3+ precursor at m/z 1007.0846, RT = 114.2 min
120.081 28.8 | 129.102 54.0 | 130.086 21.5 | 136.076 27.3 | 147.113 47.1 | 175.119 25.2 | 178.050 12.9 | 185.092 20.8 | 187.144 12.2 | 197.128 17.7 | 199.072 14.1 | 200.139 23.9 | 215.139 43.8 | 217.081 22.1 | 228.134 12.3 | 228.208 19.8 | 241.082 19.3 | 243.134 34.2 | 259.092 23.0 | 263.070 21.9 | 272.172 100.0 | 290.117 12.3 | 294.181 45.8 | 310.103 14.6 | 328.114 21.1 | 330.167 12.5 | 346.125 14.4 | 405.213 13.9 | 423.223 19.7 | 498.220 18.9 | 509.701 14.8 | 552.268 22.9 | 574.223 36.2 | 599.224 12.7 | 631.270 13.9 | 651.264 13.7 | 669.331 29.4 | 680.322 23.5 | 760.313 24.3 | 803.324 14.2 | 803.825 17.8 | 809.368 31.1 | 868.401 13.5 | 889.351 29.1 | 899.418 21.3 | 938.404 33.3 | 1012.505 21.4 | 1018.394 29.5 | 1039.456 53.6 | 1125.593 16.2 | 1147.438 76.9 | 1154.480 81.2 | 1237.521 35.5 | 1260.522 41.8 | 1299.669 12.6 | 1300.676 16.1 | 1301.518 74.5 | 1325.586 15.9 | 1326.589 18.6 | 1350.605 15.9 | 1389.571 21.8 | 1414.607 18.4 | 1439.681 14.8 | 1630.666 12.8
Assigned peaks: y1 +K at 147.113; y2 +F at 294.181; y3 +E at 423.223; y4 +E at 552.268; y5 +Q at 680.322; y6 +E at 809.368; y7 +E at 938.404; y8 +T at 1039.456; y9 +D at 1154.480; y10 +M[Oxidation] at 1301.518; y10^2 at 651.264; y11 +L at 1414.607; y13 +DT at 1630.666; b6 at 631.270; b7 +E at 760.313; b8 +E at 889.351; b9 +E at 1018.394; b9^2 at 509.701; b10 +E at 1147.438; b10^2 at 574.223; b11 +I at 1260.522; b12 +E at 1389.571; b14^2 +DT at 803.324; y1-18 at 129.102; y1-17 at 130.086; y3-18 at 405.213; y10-64 at 1237.521; y11-64 at 1350.605; TL-28 internal at 187.144; TL-18 internal at 197.128; DT-18 internal at 199.072; TL internal at 215.139; DT internal at 217.081; EE-18 internal at 241.082; EI internal at 243.134; EE internal at 259.092; M[Oxidation]D internal at 263.070; EDT-18 internal at 328.114; DTL internal at 330.167; EDT internal at 346.125; Imm-F at 120.081; b14^2 isotope at 803.825
Ranking:
  DSGKDQEEEEIEDTLM[Oxidation]DTEEQEEFK, 0.99
PTMs: oxidation on M16; Formula: C122H187N29O58S; Share of listed intensity explained: 72%; From protein: Midasin (MDN1, Q9NU22); Protein positions: 5176-5200; Protein's organism: Homo sapiens

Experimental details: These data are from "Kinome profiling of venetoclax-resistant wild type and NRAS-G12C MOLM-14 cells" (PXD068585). The sample was prepared from Homo sapiens. Experimental condition: strain: MOLM-14; material: cells; genotype: NRAS G12C; extract: multiplexed kinase inhibitor bead enrichment. The digest was prepared with trypsin. The mass spectrometer used was Q Exactive HF, with HCD as the fragmentation method.